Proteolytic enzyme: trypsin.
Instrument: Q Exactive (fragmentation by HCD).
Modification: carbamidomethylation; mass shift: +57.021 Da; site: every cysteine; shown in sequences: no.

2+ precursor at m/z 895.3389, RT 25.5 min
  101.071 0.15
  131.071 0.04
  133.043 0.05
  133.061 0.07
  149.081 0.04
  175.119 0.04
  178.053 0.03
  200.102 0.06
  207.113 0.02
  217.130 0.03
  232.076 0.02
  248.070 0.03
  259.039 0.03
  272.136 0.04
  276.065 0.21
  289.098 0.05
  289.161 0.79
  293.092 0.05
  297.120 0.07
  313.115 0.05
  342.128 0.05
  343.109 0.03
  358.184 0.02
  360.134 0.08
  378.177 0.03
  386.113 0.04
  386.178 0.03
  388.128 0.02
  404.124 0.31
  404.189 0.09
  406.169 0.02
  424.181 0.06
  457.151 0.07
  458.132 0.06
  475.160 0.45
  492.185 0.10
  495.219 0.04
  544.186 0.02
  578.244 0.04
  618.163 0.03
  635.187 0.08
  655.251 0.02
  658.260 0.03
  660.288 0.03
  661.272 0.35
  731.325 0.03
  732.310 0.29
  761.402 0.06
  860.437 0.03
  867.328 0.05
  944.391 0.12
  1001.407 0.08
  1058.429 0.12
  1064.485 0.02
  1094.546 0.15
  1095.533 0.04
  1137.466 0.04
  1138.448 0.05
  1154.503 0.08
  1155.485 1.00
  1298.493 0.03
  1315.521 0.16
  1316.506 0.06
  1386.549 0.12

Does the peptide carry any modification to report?
Yes. Present: deamidation on N14.

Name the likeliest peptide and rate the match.
DCQACPGGPDAPCN[+0.9840]NR (firm)

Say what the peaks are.
101.071 [imm(Q)]; 133.043 [imm(C(cam))]; 175.119 [y1]; 200.102 [internal QA]; 232.076 [internal AC]; 248.070 [a2]; 272.136 [y2-NH3]; 276.065 [b2]; 289.098 [internal CQ]; 289.161 [y2]; 360.134 [internal CQA]; 386.113 [b3-H2O]; 386.178 [y3-H2O]; 404.124 [b3]; 404.189 [y3]; 424.181 [internal PGGPD]; 457.151 [b4-H2O]; 458.132 [b4-NH3]; 475.160 [b4]; 495.219 [internal PGGPDA]; 578.244 [y11++]; 618.163 [b5-NH3]; 635.187 [b5]; 658.260 [y12++]; 661.272 [y5]; 732.310 [y6]; 944.391 [y8]; 1001.407 [y9]; 1058.429 [y10]; 1137.466 [y11-H2O]; 1138.448 [y11-NH3]; 1155.485 [y11]; 1298.493 [y12-NH3]; 1315.521 [y12]; 1386.549 [y13]

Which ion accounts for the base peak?
Ion y11 is the peak at m/z 1155.485: the last 11 residues (PGGPDAPCNNR), charge 1+.

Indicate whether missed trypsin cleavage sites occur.
There are none.

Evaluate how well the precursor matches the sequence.
Theoretical m/z = 895.3380, thus error = +1.0 ppm.